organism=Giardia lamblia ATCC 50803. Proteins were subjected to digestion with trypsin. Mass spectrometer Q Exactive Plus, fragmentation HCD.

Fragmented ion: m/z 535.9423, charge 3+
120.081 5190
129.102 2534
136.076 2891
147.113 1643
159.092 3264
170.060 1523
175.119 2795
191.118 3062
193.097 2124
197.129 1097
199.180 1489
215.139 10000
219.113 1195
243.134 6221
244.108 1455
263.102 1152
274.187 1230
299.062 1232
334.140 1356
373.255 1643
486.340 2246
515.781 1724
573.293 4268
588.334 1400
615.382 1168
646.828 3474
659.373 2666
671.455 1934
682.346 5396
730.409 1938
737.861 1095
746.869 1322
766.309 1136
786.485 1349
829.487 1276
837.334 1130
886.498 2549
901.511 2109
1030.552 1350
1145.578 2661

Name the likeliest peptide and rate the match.
LEAFDEDDGKIVVR (prob. 0.99)

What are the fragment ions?
120.081 imm F, 175.119 y1+, 191.118 int(AF-CO), 215.139 a2+, 219.113 int(AF), 243.134 b2+, 263.102 int(FD), 274.187 y2+, 334.140 int(AFD), 373.255 y3+, 486.340 y4+, 515.781 y9++, 573.293 y10++, 646.828 y11++, 671.455 y6+, 682.346 y12++, 737.861 y13-H2O++, 746.869 y13++, 786.485 y7+, 901.511 y8+, 1030.552 y9+, 1145.578 y10+

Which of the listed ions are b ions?
b2.

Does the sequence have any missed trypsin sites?
1 (after K10).

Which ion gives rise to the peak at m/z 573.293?
Ion y10++ is the peak at m/z 573.293: the last 10 residues (DEDDGKIVVR), charge 2+.